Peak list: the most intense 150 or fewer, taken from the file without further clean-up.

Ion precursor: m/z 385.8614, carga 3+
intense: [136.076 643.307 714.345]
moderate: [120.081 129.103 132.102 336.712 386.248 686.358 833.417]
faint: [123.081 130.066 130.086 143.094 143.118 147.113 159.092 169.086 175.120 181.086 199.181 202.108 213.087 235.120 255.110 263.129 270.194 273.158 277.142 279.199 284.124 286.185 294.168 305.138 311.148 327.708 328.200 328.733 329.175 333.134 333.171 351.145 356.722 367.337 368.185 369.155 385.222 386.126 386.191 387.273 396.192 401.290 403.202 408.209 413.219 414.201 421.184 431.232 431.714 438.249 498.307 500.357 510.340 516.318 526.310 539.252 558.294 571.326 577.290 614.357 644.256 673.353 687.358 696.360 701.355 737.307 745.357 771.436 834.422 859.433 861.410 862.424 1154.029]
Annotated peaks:
y1 132.102
y7 862.424
y7++ 431.714
b2 294.168
b3 431.232
b5 643.307
b6 714.345
b7 861.410
b2-NH3 277.142
b3-H2O 413.219
b3-NH3 414.201
a7 833.417
int(PD) 213.087
int(HP) 235.120
int(PDA) 284.124
int(HPDA) 421.184
imm. F 120.081
imm. Y 136.076
a7 isotope 834.422
ID: HRHPDAFYL
Match confidence: near certain, 99%
Error: +0.2 ppm; Share of listed intensity explained: 59%; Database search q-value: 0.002

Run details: Organism: Homo sapiens. Sample conditions: material: lung tumor tissue; clinical group: non-small cell lung carcinoma; extract: MHC class I immunoprecipitation (W6/32), eluted peptides. Enzyme: none (no digestion step). The experiment used orbitrap as its mass spectrometer.